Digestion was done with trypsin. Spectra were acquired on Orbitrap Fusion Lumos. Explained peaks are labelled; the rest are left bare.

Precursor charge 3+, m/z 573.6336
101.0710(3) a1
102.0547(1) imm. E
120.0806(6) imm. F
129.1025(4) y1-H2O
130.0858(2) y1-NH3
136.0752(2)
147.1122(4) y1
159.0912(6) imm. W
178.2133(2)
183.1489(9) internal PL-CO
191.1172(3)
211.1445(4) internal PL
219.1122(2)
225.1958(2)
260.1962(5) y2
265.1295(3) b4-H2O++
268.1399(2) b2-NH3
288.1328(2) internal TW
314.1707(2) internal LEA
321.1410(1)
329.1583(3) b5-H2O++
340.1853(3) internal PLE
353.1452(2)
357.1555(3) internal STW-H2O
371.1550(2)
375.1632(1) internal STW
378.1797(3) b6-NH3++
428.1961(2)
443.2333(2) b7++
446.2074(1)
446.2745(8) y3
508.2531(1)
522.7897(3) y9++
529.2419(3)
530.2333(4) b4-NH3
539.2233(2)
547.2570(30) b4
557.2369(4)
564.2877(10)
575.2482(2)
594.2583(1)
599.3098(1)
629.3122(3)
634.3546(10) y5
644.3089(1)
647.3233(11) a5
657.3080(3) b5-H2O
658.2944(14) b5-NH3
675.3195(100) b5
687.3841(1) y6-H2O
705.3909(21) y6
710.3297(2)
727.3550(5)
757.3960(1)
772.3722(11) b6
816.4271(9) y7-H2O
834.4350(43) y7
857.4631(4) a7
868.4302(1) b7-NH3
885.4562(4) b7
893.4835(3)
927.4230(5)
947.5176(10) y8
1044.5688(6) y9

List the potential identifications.
QRFDQPLEASTWLK, probability 0.99

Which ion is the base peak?
m/z 675.3195, ion b5, the first 5 residues (QRFDQ), charge 1+.

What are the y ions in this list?
y1, y2, y3, y5, y6, y7, y8 and y9.